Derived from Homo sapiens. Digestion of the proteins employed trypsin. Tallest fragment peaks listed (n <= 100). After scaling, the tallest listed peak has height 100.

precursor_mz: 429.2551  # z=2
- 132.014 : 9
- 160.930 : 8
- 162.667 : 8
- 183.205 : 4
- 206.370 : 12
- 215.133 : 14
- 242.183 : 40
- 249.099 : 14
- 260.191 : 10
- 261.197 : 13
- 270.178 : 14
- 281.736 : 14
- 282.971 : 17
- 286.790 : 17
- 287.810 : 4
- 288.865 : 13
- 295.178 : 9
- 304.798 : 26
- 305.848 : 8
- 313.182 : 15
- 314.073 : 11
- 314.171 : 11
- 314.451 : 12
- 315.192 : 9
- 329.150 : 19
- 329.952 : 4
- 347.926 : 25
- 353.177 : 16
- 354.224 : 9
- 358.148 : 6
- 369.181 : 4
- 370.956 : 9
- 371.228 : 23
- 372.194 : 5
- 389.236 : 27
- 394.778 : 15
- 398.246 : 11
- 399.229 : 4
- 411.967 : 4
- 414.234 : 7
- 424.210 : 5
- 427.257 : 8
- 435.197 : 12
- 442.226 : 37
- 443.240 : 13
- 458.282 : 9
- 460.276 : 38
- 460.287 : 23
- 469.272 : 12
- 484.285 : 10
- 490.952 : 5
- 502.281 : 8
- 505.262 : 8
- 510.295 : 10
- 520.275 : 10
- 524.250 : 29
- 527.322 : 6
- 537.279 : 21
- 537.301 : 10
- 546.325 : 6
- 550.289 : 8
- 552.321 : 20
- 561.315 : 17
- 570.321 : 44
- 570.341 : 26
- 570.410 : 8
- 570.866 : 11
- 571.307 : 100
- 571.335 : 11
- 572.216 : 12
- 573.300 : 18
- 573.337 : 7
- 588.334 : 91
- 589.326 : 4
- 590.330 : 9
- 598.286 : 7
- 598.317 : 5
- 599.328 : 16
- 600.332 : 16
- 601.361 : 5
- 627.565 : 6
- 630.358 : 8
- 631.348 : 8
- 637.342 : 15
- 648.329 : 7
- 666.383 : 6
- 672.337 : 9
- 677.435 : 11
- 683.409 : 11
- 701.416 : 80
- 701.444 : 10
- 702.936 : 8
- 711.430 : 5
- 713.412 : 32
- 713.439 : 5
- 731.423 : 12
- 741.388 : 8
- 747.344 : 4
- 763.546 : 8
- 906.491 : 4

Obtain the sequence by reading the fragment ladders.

Precursor at m/z 429.2551 and 2+, hence neutral mass 856.496 Da.

From a start of water plus a proton (19.018), the y ions read from the C-terminal end:
y? 389.236: +370.218 = an unread stretch
y? 460.276: +71.040 = A
y? 588.334: +128.058 = Q
y? 701.416: +113.082 = L/I
Difference between MH+ and the last y ion: 156.09 = V with the terminal +57.02

b series from the N-terminal end, starting value H+ (1.007):
b2 270.178: +269.171 = a gap (could be L/I + R, in either order)
b3 398.246: +128.068 = Q
b4 469.272: +71.026 = A
b5 598.317: +129.045 = E
Taking water and the last b ion from MH+ leaves 241.18 = a gap (could be K + L/I, in either order)

These steps get as far as (cam)-VLQAE[241.18 Da], leaving the gaps open. Read L as L or I.

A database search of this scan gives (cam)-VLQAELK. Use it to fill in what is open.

241.18 = LK (calculated 241.179)
The peptide's calculated mass is 856.502 Da.

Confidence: 90%
Fragment matches: 571.307 y5-NH3 | 588.334 y5 | 701.416 y6 | 570.321 y5-H2O | 242.183 a2 | 460.276 y4 | 442.226 internal LQAE | 389.236 y3 | 371.228 y3-H2O | 270.178 b2 | 469.272 b4 | 314.171 internal AEL | 683.409 y6-H2O | 398.246 b3 | 598.317 b5